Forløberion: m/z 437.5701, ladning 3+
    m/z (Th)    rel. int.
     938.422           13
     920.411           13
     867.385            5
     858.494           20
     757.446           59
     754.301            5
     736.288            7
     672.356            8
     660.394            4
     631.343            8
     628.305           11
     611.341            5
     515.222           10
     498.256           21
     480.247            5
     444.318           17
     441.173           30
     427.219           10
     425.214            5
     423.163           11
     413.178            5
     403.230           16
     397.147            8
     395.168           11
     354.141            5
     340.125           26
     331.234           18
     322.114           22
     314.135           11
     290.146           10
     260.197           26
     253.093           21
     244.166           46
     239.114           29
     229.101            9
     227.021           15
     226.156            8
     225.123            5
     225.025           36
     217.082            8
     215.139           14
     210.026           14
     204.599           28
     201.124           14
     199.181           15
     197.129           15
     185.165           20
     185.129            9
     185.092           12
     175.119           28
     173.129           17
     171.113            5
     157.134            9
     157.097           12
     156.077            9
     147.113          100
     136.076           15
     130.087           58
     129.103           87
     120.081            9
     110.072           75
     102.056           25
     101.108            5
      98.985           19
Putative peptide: ISDHTPSELAIK (confidence 99%)
Elemental formula: C57H95N15O20
Monoisotopic mass: 1309.6878 Da
Precursor error: +0.5 ppm
Bonds covered: 8 of 11
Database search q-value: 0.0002
Precursor neutral mass: 1309.688 Da
Stretches of unproven order: I1-S2, D3-H4, S7-E8
Marked peaks:
ion	m/z
y1	147.113
y1-H2O	129.103
immonium H	110.072
y7	757.446
y1-NH3	130.087
int(SDHT)	441.173
int(SDH)	340.125
y2	260.197
immonium E	102.056
int(SDH-H2O)	322.114
int(PSELA)	498.256
y8	858.494
y3	331.234
a2	173.129
y4	444.318
b2	201.124
int(PSE)	314.135
int(PSEL)	427.219
int(PSELAI)	611.341
int(DHT)	354.141
immonium K	101.108
b8	867.385
y6	660.394

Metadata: Proteolysis: trypsin. Tandem mass spectra were obtained on Q Exactive.